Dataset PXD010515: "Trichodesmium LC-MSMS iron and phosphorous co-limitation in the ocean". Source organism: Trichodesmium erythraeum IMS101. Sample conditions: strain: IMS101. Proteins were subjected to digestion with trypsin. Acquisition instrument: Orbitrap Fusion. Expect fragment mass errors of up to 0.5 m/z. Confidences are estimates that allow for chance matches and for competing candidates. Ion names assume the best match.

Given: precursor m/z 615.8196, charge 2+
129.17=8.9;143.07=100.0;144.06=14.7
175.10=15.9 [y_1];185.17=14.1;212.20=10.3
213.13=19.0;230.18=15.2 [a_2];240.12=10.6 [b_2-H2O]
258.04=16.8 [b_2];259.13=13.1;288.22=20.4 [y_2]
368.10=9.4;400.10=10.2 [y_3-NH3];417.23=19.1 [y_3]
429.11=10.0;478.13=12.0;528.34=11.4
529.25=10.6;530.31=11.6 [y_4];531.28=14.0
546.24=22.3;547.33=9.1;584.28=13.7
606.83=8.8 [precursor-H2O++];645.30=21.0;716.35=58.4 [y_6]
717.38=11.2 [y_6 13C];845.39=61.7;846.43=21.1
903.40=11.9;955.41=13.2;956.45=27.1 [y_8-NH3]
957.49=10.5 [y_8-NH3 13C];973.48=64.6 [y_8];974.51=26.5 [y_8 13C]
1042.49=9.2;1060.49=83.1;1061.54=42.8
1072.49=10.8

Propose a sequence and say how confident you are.
QEEKGEIEIR
Reliability: very likely, 90%
Other candidates: QEKEGEIEIR, long shot, 10%
These differ by one swap of neighbours.

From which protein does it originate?
Tc1-like transposase DDE domain-containing protein (Tery_3598, Q10YK0), residues 117 to 126; it is shared, with other genes numbering 1.

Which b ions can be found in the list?
b2.